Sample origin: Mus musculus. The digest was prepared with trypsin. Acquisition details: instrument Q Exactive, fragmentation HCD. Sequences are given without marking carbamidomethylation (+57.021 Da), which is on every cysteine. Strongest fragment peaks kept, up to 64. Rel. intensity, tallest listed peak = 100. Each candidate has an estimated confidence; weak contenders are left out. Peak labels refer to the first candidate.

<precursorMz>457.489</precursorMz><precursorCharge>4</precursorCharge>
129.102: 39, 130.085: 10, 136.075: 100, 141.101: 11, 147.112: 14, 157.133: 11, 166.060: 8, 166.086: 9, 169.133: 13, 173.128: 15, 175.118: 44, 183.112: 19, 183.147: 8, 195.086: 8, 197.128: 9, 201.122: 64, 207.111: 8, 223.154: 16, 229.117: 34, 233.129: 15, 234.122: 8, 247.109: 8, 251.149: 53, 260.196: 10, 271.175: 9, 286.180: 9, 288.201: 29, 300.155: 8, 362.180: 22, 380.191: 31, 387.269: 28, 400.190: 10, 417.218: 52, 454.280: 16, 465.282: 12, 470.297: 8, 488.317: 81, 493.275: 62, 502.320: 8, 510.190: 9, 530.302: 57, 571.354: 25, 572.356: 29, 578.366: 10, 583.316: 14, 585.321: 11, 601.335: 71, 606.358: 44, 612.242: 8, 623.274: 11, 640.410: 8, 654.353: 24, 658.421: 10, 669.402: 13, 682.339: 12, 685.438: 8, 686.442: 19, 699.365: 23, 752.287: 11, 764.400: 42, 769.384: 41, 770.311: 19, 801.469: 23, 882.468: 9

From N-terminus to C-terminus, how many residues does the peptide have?
A total of 16 residues.

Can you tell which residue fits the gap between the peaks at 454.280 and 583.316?
Subtraction gives 129.036, which matches the residue mass of glutamate (E) (129.043).

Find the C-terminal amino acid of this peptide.
That is lysine (K).

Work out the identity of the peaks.
  129.102 y1-H2O
  130.085 y1-NH3
  147.112 y1
  201.122 a2
  229.117 b2
  260.196 y2
  454.280 y4
  470.297 b4
  583.316 y5
  585.321 b5
  654.353 y6
  682.339 b6-NH3
  699.365 b6
  769.384 y7
  882.468 y8

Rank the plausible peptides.
DLKLDNVM(ox)LDAEGHIK, probability 0.99
Likely also present: HLEIIYAINQR, charge 3, m/z 457.26; its peaks: y1 175.118, b2 251.149, b3 380.191, y3 417.218, b4 493.275, y4 530.302, y5 601.335, b5 606.358, y6 764.400